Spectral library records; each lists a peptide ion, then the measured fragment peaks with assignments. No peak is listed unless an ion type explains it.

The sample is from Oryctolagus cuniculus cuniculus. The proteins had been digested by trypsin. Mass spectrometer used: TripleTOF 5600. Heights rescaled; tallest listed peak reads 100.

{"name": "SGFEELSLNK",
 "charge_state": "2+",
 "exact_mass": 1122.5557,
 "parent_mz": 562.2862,
 "masses": [102.055, 120.080, 129.102, 145.059, 147.113, 201.125, 241.084, 243.144, 244.132, 259.092, 261.155, 277.120, 292.133, 312.155, 330.168, 374.242, 406.163, 461.271, 574.358, 685.387, 703.403, 814.430, 832.438, 979.517],
 "heights": [6, 100, 23, 5, 8, 8, 6, 10, 16, 16, 34, 14, 9, 10, 6, 16, 7, 41, 16, 6, 38, 13, 34, 9],
 "assignment": ["Imm-E", "Imm-F", "y1-H2O", "b2", "y1", "internal-LS", "internal-EE-H2O", "y2-H2O", "y2-NH3", "internal-EE", "y2", "internal-FE", "b3", "internal-ELS-H2O", "internal-ELS", "y3", "internal-FEE", "y4", "y5", "y6-H2O", "y6", "y7-H2O", "y7", "y8"]}
Reliability: 99%

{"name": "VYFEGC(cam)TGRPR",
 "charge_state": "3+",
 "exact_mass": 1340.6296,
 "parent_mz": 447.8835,
 "masses": [120.081, 136.076, 175.121, 235.144, 249.122, 254.160, 255.147, 272.171, 277.119, 402.203, 468.266, 485.296, 540.255, 569.314, 586.335, 786.363, 803.396, 915.405, 932.439, 1242.573],
 "heights": [67, 100, 8, 42, 33, 9, 15, 29, 11, 27, 15, 8, 96, 28, 10, 45, 20, 18, 31, 36],
 "assignment": ["Imm-F", "Imm-Y", "y1", "a2", "internal-FE-CO", "y2-H2O", "y2-NH3", "y2", "internal-FE", "y7++", "y4-NH3", "y4", "y9++", "y5-NH3", "y5", "y7-NH3", "y7", "y8-NH3", "y8", "y10"]}
Reliability: 99%

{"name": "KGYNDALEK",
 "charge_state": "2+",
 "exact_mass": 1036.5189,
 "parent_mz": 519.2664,
 "masses": [129.102, 130.086, 136.076, 147.114, 258.145, 276.156, 301.112, 389.239, 446.204, 460.278, 510.753, 561.233, 578.253, 632.277, 649.290, 689.352, 762.377, 852.404, 891.424, 909.434],
 "heights": [76, 42, 26, 20, 67, 38, 36, 22, 22, 28, 28, 21, 48, 34, 29, 21, 35, 22, 21, 100],
 "assignment": ["y1-H2O", "y1-NH3", "Imm-Y", "y1", "y2-H2O", "y2", "internal-NDA", "y3", "b4-NH3", "y4", "precursor-NH3++", "b5-NH3", "b5", "b6-NH3", "b6", "y6", "b7", "y7", "b8", "y8"]}
Reliability: 99%

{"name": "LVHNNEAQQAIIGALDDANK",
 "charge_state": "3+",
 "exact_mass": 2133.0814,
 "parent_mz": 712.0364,
 "masses": [101.071, 110.071, 129.103, 229.120, 242.150, 252.108, 261.154, 332.197, 350.219, 447.216, 464.267, 495.195, 562.248, 578.303, 675.336, 690.325, 707.347, 761.362, 778.382, 803.388, 889.416, 906.448, 916.473, 1105.532],
 "heights": [26, 41, 46, 42, 30, 35, 35, 42, 34, 36, 25, 31, 42, 26, 25, 23, 61, 25, 90, 100, 22, 48, 67, 37],
 "assignment": ["Imm-Q", "Imm-H", "y1-H2O", "internal-LD", "internal-IGA", "internal-HN", "y2", "y3", "b3", "y4", "b4", "internal-HNNE", "y5", "b5", "y6", "b6-NH3", "b6", "b7-NH3", "b7", "y8", "b8-NH3", "b8", "y9", "b10"]}
Reliability: 99%

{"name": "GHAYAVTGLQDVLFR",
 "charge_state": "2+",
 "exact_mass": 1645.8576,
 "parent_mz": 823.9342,
 "masses": [110.070, 120.081, 136.076, 167.091, 175.120, 195.087, 213.161, 235.107, 244.094, 248.114, 266.122, 272.163, 305.161, 306.145, 401.193, 429.188, 435.270, 472.227, 500.226, 534.340, 571.302, 599.289, 777.419, 947.537, 1048.574, 1147.646, 1218.686, 1381.748, 1452.785],
 "heights": [17, 13, 15, 18, 11, 100, 5, 9, 14, 15, 66, 7, 12, 6, 12, 12, 11, 8, 21, 47, 6, 13, 7, 33, 52, 45, 44, 52, 52],
 "assignment": ["Imm-H", "Imm-F", "Imm-Y", "a2", "y1", "b2", "internal-VL", "internal-AY", "internal-QD", "b3-H2O", "b3", "internal-AVT", "y2-NH3", "internal-AYA", "a4", "b4", "y3", "a5", "b5", "y4", "a6", "b6", "y6", "y8", "y9", "y10", "y11", "y12", "y13"]}
Reliability: 99%